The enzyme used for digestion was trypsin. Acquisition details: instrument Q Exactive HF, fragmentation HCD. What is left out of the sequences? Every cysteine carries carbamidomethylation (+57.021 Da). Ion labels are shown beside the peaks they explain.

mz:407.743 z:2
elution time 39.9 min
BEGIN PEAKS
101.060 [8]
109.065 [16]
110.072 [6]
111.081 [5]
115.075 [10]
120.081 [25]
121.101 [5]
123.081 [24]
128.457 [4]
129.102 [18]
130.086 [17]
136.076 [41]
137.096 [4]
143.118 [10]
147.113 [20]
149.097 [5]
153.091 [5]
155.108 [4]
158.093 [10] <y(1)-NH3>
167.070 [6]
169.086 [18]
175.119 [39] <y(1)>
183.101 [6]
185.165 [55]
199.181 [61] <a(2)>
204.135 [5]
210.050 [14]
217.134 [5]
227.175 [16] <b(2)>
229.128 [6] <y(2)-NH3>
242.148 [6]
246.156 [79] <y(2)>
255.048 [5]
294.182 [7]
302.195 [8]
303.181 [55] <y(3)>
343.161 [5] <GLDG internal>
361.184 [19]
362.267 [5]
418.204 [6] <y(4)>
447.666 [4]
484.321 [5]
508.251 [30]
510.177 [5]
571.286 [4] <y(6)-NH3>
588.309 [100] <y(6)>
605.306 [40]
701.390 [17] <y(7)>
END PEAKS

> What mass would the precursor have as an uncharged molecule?
813.471 Da. Working: subtract the proton mass 1.00728 from the m/z, then multiply by 2.

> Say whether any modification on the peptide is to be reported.
No modifications to list.

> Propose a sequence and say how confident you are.
1) LLGLDGAR - 99%

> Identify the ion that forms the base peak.
The peak at m/z 588.309 belongs to y(6), i.e. the last 6 residues (GLDGAR), charge 1+.

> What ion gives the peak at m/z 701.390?
The peak at m/z 701.390 belongs to y(7), i.e. the last 7 residues (LGLDGAR), charge 1+.

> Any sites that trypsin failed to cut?
No.

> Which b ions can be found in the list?
b2.